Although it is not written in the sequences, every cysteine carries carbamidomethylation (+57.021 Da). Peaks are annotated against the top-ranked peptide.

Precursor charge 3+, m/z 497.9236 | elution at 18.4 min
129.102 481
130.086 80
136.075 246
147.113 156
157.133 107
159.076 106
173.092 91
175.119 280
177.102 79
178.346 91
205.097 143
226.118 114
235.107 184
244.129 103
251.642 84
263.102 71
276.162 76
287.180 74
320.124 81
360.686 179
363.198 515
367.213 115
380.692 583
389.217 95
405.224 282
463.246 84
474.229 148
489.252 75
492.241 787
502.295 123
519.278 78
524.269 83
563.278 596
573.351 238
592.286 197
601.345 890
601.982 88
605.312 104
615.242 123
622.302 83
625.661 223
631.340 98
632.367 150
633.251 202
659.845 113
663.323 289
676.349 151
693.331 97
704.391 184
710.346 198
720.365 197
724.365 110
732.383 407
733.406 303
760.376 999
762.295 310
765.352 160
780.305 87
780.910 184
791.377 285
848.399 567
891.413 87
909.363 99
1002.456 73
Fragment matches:
y6: 760.38
b5: 601.35
y6^2: 380.69
b6: 732.38
y5: 663.32
b3: 405.22
y1: 175.12
a5: 573.35
y4: 592.29
a6: 704.39
y7: 891.41
y3: 463.25
b4^2: 251.64
Call: TRFPVMPAECKR
Confidence: 0.99
Next best: none found
Modifications: only the fixed ones; Chemical formula: C64H106N20O17S2; Monoisotopic mass: 1490.7486 Da; Precursor error: +0.2 ppm; Share of listed intensity explained: 34%; Cleavages seen: 8 of 11; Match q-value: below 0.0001
Probably co-isolated: EDDKYEFAESTR [z=3] - y3 363.20, y4 492.24, y5 563.28, y6 710.35, b6 780.31, y8 1002.46

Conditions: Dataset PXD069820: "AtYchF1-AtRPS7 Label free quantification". Material from Arabidopsis thaliana was analysed. Conditions of this sample: material: whole seedlings; time: 11 days old. Digestion: trypsin. The instrument was Orbitrap Fusion Lumos, and the fragmentation method was HCD.